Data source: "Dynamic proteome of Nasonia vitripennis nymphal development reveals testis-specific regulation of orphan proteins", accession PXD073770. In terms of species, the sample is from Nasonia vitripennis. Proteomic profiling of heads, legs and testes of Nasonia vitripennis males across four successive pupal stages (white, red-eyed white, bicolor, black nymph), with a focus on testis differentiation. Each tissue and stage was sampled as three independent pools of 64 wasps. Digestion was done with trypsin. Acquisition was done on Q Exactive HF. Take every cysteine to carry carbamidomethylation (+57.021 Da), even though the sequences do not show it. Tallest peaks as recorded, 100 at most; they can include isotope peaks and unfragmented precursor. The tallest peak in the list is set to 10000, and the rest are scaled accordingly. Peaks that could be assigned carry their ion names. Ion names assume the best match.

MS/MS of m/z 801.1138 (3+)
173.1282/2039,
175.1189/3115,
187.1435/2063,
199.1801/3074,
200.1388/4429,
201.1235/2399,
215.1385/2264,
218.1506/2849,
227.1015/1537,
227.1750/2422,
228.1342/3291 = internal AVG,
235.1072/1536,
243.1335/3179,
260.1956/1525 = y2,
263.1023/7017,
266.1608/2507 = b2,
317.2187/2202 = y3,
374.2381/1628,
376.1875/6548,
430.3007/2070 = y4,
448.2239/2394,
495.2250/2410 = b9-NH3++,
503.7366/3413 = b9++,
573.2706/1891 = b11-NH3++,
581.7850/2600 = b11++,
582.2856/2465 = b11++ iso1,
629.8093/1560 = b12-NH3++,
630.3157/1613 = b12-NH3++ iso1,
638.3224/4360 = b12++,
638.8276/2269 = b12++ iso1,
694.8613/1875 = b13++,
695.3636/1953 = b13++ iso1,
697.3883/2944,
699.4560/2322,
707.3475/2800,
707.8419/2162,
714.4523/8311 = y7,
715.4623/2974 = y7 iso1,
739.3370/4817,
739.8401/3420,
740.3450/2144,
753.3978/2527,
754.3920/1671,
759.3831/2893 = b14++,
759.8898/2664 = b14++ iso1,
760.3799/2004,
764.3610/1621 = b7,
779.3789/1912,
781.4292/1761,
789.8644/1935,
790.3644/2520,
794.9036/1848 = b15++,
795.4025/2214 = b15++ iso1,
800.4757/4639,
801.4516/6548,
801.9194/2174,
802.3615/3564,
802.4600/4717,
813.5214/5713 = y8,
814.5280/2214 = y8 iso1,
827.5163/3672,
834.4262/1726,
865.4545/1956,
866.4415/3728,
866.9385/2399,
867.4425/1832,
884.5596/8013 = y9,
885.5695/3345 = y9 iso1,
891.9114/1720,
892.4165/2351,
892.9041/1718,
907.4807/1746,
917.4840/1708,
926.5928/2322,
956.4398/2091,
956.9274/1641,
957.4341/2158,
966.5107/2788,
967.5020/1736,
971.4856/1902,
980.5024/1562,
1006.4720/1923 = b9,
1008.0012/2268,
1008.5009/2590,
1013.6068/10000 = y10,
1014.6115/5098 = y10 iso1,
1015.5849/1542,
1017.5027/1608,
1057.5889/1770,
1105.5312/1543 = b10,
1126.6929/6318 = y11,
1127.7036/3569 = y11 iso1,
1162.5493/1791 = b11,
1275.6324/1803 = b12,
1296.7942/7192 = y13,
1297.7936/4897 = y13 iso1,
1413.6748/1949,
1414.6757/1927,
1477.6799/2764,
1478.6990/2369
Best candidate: HKPTDGQNQVGLLEAVGNILGIK
How sure: 99%
PTMs: none
Formula: C105H177N31O33
Theoretical neutral mass: 2400.3125 Da
Precursor mass error: +2.9 ppm
Protein match: Fatty acid synthase (100121447, A0A7M7GC03)
Protein's organism: Nasonia vitripennis
Measured neutral mass: 2400.320 Da
Order taken from the database: H1-K2, P3-Q7, N8-Q9, G17-I19, I22-K23